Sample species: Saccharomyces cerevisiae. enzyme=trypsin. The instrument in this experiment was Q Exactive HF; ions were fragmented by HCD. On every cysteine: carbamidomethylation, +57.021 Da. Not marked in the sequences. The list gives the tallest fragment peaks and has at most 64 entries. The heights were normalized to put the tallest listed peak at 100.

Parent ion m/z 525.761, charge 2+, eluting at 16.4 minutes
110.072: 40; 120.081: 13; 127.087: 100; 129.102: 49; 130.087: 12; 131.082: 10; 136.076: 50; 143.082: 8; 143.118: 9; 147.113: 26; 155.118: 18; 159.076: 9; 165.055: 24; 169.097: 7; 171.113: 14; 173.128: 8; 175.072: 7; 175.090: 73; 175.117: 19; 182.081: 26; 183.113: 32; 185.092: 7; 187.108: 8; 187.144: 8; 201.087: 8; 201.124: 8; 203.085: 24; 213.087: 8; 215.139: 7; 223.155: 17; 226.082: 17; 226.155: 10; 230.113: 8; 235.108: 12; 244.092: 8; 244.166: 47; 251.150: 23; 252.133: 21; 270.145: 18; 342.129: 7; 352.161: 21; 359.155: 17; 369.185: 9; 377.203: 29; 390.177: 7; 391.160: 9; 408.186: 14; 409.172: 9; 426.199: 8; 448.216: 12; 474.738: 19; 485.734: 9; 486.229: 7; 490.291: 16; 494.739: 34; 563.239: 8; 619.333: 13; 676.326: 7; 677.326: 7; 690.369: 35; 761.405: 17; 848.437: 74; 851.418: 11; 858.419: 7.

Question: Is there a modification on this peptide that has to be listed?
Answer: No modification to report.

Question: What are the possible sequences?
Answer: AMSAAEITEK (confidence 99%)

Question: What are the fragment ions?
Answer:
- 129.102: y_1-H2O
- 130.087: y_1-NH3
- 147.113: y_1
- 175.090: a_2
- 203.085: b_2
- 230.113: internal SAA
- 359.155: internal SAAE
- 377.203: y_3
- 490.291: y_4
- 619.333: y_5
- 690.369: y_6
- 761.405: y_7
- 848.437: y_8

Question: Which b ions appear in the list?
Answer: b2.

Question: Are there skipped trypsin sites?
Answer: No site was missed.

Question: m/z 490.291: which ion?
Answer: The signal at m/z 490.291 is annotated y_4: the last 4 residues (ITEK), charge 1+.